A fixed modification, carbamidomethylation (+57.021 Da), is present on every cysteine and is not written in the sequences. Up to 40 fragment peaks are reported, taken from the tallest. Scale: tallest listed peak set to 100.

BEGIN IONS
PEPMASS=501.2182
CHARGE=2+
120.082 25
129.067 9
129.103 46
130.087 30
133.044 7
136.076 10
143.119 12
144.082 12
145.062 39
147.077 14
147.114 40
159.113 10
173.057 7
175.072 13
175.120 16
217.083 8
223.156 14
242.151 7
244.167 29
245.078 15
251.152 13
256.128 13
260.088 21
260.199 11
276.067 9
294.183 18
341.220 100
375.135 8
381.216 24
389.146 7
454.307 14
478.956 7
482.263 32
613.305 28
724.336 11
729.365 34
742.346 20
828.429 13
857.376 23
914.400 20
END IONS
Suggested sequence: SGDEMTSFK
Est. probability: 0.99
Mods: none; Chemical formula: C41H64N10O17S; Monoisotopic mass: 1000.4172 Da; Intensity explained: 52%; Bond coverage: 8 of 8; Stretches of unproven order: none
Identified fragments: immonium F = 120.082 | y1-H2O = 129.103 | y1-NH3 = 130.087 | b2 = 145.062 | y1 = 147.114 | internal GD = 173.057 | internal DE-CO = 217.083 | internal DE = 245.078 | b3 = 260.088 | y2 = 294.183 | y3 = 381.216 | y4 = 482.263 | y5 = 613.305 | y6-H2O = 724.336 | y6 = 742.346 | y7 = 857.376 | y8 = 914.400

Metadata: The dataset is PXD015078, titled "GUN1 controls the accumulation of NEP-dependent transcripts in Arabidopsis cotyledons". The sample material stems from Arabidopsis thaliana. Digestion: trypsin. Measurements were performed with Q Exactive as the instrument.